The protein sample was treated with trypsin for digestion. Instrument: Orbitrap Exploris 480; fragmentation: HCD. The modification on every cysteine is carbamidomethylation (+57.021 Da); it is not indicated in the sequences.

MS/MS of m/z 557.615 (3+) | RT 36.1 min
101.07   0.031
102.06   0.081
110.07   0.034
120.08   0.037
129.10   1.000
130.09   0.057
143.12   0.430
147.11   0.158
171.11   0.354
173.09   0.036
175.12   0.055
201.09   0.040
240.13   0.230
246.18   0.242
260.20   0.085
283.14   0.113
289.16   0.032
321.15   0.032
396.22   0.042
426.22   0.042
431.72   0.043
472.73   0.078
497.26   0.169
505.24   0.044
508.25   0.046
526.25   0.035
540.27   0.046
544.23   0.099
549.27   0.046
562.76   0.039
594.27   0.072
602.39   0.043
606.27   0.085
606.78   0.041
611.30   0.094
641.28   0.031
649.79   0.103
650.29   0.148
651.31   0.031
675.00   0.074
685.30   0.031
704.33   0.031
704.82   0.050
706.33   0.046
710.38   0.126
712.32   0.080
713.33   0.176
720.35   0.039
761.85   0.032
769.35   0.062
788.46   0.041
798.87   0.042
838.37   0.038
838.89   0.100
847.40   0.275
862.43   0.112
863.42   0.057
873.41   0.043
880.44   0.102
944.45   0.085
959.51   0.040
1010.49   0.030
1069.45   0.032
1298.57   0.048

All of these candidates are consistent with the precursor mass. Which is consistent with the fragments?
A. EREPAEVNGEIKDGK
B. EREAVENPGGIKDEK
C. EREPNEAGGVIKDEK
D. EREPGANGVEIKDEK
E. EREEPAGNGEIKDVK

Answer: E
Matched b and y ions by option: 3 for A, 1 for B, 2 for C, 1 for D and 12 for E.

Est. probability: 0.99
Ion assignments: y1-H2O (129.10) | y2 (246.18) | b13++ (713.33) | y1 (147.11) | b4 (544.23) | a1 (102.06) | b6 (712.32) | b7 (769.35) | y1-NH3 (130.09) | b13-NH3++ (704.82) | y5 (602.39) | y7 (788.46) | y9 (959.51) | b5++ (321.15) | b10 (1069.45) | b13-H2O++ (704.33) | b5 (641.28)